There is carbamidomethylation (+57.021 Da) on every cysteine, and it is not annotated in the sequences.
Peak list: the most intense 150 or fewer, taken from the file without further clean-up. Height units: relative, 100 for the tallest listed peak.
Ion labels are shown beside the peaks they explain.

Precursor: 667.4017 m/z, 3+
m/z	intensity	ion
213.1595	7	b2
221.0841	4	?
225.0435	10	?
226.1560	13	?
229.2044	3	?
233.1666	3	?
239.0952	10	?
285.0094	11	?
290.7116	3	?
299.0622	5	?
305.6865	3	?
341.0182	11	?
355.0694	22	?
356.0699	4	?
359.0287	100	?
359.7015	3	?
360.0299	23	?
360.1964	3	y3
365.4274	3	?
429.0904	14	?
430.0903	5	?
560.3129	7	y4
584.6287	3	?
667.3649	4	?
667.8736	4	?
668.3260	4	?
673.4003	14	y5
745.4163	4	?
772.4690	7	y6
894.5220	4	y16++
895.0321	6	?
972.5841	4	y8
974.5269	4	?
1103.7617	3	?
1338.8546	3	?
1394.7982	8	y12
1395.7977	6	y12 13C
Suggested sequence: IVPAPKPEPVSLVLK(lac)NAR
Probability: 40%
Runners-up: none of these, probability 60%
Precursor neutral mass: 1999.183 Da

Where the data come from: The origin of the sample is Homo sapiens. Sample conditions: strain: HepG2; material: cells; health: hepatoblastoma; genotype: SIRT1 knockout; extract: lysine lactylation peptide enrichment (pan anti-Kla). Proteins were proteolysed with trypsin. Run on Q Exactive HF, fragmented with HCD.